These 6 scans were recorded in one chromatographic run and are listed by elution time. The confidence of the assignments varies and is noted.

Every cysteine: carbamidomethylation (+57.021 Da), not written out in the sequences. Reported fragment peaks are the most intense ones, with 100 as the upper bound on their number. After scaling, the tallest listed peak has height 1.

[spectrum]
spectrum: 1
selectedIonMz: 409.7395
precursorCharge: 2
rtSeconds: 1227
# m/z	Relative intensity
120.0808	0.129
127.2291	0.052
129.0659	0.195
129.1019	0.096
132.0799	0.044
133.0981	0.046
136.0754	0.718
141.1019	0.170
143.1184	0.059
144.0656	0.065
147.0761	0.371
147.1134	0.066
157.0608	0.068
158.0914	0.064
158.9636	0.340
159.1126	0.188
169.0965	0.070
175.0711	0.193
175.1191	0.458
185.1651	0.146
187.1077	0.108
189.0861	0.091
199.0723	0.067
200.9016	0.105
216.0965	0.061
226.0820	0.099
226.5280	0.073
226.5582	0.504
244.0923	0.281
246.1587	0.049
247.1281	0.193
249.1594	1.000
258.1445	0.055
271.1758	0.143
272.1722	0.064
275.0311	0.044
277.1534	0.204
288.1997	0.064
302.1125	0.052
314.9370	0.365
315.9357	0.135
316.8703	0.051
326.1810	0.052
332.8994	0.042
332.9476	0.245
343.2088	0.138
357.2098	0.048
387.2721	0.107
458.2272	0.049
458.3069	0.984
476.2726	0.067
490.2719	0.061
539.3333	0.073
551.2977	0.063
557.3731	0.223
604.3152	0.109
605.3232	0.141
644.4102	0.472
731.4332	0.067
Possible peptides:
* SSSVAVIR 0.99
PTMs: none
Chemical formula: C34H63N11O12
Matched intensity: 35%
Annotated peaks:
a2+	147.0761
b2-H2O+	157.0608
y1-NH3+	158.0914
b2+	175.0711
y1+	175.1191
b3-H2O+	244.0923
int. SVA	258.1445
y2-NH3+	271.1758
y2+	288.1997
int. SVAV	357.2098
y3+	387.2721
y4+	458.3069
y5+	557.3731
y6+	644.4102
y7+	731.4332

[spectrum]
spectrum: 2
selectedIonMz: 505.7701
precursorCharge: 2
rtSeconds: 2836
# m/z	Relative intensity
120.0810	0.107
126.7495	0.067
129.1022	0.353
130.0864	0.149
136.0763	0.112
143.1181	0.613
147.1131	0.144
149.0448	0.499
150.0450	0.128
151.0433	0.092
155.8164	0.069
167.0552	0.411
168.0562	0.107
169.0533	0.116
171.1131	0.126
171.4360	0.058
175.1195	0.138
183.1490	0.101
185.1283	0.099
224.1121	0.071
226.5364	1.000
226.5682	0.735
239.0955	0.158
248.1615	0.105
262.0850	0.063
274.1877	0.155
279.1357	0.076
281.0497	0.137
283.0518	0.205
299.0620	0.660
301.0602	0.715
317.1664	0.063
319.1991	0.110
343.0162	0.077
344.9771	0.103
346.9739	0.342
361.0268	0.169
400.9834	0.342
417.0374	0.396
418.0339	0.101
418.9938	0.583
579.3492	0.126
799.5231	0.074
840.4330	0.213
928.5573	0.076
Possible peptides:
* GITCFIATK 0.85
PTMs: only the fixed ones
Chemical formula: C45H75N11O13S
Matched intensity: 20%
Annotated peaks:
immonium F	120.0810
y1-H2O+	129.1022
y1-NH3+	130.0864
a2+	143.1181
y1+	147.1131
b2+	171.1131
y2+	248.1615
y3+	319.1991
y5+	579.3492
y7+	840.4330

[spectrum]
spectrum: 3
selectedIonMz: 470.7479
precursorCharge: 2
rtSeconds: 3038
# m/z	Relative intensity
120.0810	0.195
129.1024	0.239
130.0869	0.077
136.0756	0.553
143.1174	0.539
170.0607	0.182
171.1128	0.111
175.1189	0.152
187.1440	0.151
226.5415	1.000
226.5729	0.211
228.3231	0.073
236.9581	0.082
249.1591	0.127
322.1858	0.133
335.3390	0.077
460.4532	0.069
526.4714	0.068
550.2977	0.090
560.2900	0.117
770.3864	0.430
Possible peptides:
* GIGYVEFR 0.65
* GIGYEFVR 0.10
The evidence is split between these peptides.
Annotated peaks (best match):
immonium F	120.0810
immonium Y	136.0756
a2+	143.1174
b2+	171.1128
y1+	175.1189
y2+	322.1858
y4+	550.2977
y6+	770.3864

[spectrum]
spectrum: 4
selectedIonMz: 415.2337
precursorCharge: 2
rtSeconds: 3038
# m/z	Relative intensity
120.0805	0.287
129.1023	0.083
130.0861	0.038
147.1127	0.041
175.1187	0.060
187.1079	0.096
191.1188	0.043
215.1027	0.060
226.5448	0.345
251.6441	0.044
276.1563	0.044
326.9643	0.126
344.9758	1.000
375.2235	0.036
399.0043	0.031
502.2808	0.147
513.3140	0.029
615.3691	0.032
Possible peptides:
* DVIPMVR 0.55
Annotated peaks:
y1+	175.1187
a2+	187.1079
b2+	215.1027
y4++	251.6441
y4+	502.2808
y5+	615.3691

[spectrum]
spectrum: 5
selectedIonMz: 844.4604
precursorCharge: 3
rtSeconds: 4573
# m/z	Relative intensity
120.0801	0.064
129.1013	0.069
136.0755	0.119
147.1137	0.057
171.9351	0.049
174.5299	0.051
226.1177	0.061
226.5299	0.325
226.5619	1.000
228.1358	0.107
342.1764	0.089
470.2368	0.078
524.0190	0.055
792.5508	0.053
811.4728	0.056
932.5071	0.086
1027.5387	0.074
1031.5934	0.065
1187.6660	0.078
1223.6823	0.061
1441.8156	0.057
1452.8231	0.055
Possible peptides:
* LNNQVVTYSAYNAALVSHNILVK 0.90
PTMs: none
Chemical formula: C114H183N31O34
Matched intensity: 24%
Annotated peaks:
y1-H2O+	129.1013
immonium Y	136.0755
y1+	147.1137
b2+	228.1358
b3+	342.1764
b4+	470.2368
y17++	932.5071
y13+	1441.8156

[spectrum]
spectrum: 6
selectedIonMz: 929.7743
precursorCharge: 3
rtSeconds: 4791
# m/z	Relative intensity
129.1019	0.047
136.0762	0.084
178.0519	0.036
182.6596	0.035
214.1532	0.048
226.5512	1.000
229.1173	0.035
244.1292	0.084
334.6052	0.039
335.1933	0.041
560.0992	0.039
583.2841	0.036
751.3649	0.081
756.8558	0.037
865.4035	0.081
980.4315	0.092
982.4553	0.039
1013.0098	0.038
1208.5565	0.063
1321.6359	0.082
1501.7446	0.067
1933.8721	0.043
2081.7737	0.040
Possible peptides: not identified

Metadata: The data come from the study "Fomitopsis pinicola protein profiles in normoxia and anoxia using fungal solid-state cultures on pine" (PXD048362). The sample was prepared from Fomitopsis pinicola. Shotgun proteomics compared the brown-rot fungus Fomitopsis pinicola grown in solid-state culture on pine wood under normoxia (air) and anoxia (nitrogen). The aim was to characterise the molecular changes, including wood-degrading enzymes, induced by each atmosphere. The protease used was trypsin. The measurements were made on Orbitrap Exploris 480.